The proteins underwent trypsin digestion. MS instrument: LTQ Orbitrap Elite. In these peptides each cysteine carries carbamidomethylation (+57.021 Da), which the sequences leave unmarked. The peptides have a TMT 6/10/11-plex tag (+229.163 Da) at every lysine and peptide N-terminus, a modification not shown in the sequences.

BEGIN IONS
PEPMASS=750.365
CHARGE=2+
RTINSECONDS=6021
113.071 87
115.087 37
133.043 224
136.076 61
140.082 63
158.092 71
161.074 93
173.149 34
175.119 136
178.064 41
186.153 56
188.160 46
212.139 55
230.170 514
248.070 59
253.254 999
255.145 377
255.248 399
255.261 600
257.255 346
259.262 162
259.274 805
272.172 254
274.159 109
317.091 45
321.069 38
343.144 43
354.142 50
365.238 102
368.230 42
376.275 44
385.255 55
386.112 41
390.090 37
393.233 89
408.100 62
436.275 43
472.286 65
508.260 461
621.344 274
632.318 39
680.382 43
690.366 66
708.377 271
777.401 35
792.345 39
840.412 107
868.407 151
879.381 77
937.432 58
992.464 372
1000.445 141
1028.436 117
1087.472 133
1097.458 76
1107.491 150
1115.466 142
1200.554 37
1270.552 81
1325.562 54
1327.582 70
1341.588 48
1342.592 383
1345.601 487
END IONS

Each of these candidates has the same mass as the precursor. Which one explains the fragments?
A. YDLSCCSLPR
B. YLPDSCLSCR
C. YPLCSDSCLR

YDLSCCSLPR, option A. Matched b and y fragment ions: 16 for A, 3 for B and 3 for C.

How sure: 99%
Identified fragments: 175.119 = y1 +R | 272.172 = y2 +P | 385.255 = y3 +L | 472.286 = y4 +S | 632.318 = y5 +C | 792.345 = y6 +C | 879.381 = y7 +S | 992.464 = y8 +L | 1107.491 = y9 +D | 393.233 = b1 +Y | 508.260 = b2 +D | 621.344 = b3 +L | 708.377 = b4 +S | 868.407 = b5 +C | 1028.436 = b6 +C | 1115.466 = b7 +S | 158.092 = y1-NH3 | 255.145 = y2-NH3 | 368.230 = y3-NH3 | 690.366 = b4-H2O | 1097.458 = b7-H2O | 365.238 = a1 | 680.382 = a4 | 840.412 = a5 | 1000.445 = a6 | 1087.472 = a7 | 390.090 = int SCC-H2O | 408.100 = int SCC | 133.043 = Imm-C(cam) | 136.076 = Imm-Y | 230.170 = whole tag